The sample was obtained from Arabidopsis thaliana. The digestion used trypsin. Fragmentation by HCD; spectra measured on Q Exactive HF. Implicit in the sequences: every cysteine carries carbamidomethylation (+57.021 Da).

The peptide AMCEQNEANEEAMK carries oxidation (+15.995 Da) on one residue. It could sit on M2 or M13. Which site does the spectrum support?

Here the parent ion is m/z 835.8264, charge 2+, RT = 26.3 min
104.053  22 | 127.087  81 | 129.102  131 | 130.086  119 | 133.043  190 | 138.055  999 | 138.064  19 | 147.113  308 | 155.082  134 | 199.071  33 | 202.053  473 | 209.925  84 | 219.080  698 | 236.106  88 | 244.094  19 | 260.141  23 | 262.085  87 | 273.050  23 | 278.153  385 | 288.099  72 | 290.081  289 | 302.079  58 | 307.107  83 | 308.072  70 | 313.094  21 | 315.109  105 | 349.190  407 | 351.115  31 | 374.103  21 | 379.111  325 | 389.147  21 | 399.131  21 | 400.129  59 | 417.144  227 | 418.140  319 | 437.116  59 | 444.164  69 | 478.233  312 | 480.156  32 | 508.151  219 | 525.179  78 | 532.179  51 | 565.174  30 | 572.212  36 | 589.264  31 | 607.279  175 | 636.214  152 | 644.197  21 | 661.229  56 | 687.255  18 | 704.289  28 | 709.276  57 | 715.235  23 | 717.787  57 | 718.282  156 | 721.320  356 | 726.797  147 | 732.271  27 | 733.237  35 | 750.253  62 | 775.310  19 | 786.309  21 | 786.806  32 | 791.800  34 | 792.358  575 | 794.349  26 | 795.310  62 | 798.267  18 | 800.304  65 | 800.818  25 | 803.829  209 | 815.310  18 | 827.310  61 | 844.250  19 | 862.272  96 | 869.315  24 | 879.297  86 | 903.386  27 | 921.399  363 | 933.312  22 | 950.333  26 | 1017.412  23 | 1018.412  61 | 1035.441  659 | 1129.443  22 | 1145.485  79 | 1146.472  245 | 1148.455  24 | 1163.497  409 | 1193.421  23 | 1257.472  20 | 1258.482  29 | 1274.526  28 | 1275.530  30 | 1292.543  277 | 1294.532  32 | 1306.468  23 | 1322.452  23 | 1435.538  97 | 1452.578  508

Site assignment: M2 (AM(ox)CEQNEANEEAMK). The ion evidence from b2+ at 219.080, y7+ at 792.358 and y9+ at 1035.441 matches a modified M2 and not a modification on M13.

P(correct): 0.99
Annotated peaks: M immonium at 104.05 | y1-H2O+ at 129.10 | y1-NH3+ at 130.09 | C(cam) immonium at 133.04 | y1+ at 147.11 | b2-CH4SO+ at 155.08 | b2+ at 219.08 | NE internal at 244.09 | y2-H2O+ at 260.14 | CE-CO internal at 262.09 | y2+ at 278.15 | CE internal at 290.08 | M(ox)C internal at 308.07 | y3+ at 349.19 | a3+ at 351.12 | b3+ at 379.11 | CEQ-H2O internal at 400.13 | CEQ internal at 418.14 | M(ox)CE internal at 437.12 | y4+ at 478.23 | a4+ at 480.16 | b4+ at 508.15 | CEQN internal at 532.18 | M(ox)CEQ internal at 565.17 | b5-CH4SO+ at 572.21 | y5-H2O+ at 589.26 | y5+ at 607.28 | b5+ at 636.21 | y6-NH3+ at 704.29 | y12-H2O++ at 717.79 | y12-NH3++ at 718.28 | y6+ at 721.32 | y12++ at 726.80 | b6+ at 750.25 | y13-NH3++ at 791.80 | y7+ at 792.36 | y13++ at 800.30 | p-CH4SO++ at 803.83 | p-NH3++ at 827.31 | b7-NH3+ at 862.27 | b7+ at 879.30 | y8-H2O+ at 903.39 | y8+ at 921.40 | b8-NH3+ at 933.31 | b8+ at 950.33 | y9-NH3+ at 1018.41 | y9+ at 1035.44 | y10-H2O+ at 1145.49 | y10-NH3+ at 1146.47 | y10+ at 1163.50 | b10+ at 1193.42 | y11-H2O+ at 1274.53 | y11-H2O+ iso1 at 1275.53 | y11+ at 1292.54 | b11+ at 1322.45 | y12-NH3+ at 1435.54 | y12+ at 1452.58